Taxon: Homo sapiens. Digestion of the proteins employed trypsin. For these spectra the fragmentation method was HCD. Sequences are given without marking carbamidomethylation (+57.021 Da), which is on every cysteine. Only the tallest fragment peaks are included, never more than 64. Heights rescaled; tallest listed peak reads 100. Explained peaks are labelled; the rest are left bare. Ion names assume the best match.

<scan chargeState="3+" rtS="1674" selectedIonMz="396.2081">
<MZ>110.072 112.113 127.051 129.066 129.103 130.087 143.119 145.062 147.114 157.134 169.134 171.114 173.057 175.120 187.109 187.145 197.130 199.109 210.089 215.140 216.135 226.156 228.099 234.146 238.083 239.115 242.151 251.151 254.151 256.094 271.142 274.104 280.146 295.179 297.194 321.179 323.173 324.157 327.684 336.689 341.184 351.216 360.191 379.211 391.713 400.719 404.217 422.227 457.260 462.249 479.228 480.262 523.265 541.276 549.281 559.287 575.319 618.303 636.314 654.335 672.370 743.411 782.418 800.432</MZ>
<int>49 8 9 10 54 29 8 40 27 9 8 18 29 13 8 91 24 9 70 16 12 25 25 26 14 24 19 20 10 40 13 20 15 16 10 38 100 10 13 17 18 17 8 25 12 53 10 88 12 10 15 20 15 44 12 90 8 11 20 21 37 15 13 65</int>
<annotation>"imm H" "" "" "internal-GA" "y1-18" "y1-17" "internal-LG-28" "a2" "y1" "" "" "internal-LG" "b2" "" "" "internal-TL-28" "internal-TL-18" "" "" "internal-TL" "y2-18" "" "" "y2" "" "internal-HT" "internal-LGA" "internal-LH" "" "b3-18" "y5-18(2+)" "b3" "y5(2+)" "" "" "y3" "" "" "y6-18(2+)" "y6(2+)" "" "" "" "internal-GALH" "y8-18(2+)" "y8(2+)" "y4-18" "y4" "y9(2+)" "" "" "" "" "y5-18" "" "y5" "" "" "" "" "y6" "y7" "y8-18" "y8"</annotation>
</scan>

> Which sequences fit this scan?
DGTLGALHTSSK
Certainty: 0.99

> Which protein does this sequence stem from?
Spindle assembly abnormal protein 6 homolog (SASS6, Q6UVJ0), residues 627 to 638.

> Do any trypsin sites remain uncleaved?
None present.

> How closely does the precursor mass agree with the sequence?
Calculation gives m/z 396.2069, hence an error of +2.9 ppm.

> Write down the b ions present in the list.
b2 and b3.